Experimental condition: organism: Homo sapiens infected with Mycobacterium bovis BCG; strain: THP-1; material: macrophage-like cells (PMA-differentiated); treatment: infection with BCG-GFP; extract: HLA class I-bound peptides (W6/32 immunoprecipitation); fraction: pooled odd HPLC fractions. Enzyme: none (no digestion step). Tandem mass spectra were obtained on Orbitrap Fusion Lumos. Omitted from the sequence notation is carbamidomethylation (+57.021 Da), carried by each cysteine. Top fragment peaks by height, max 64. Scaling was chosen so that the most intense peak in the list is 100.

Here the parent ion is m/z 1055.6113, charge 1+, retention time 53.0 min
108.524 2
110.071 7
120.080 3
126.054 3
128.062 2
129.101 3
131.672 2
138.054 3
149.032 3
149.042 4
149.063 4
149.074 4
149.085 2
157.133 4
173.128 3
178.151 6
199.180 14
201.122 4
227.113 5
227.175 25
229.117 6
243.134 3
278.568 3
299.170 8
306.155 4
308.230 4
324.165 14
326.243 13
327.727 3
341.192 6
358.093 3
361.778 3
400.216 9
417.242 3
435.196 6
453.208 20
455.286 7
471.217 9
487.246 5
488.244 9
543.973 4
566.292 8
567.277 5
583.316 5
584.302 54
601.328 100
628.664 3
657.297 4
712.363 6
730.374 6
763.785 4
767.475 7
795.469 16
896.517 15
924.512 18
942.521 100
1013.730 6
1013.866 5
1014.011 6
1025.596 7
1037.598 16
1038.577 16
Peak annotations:
417.242 y3 +REL
601.328 y5 +PS
730.374 y6 +E
942.521 y8 +IV
227.175 b2 +LI
326.243 b3 +V
455.286 b4 +E
795.469 b7 +PSR
924.512 b8 +E
243.134 y2-H2O
487.246 y4-NH3
583.316 y5-H2O
584.302 y5-NH3
712.363 y6-H2O
199.180 a2
767.475 a7
896.517 a8
1037.598 precursor-H2O
1038.577 precursor-NH3
201.122 int VE-CO
229.117 int VE
341.192 int PSR
Top candidate: LIVEPSREL
Chance of being right: 99%
Alternative assignments: -
Mods: none; Calculated mass: 1054.6023 Da; Precursor mass error: +1.7 ppm; Bonds covered: 7 of 8; Measured neutral mass: 1054.604 Da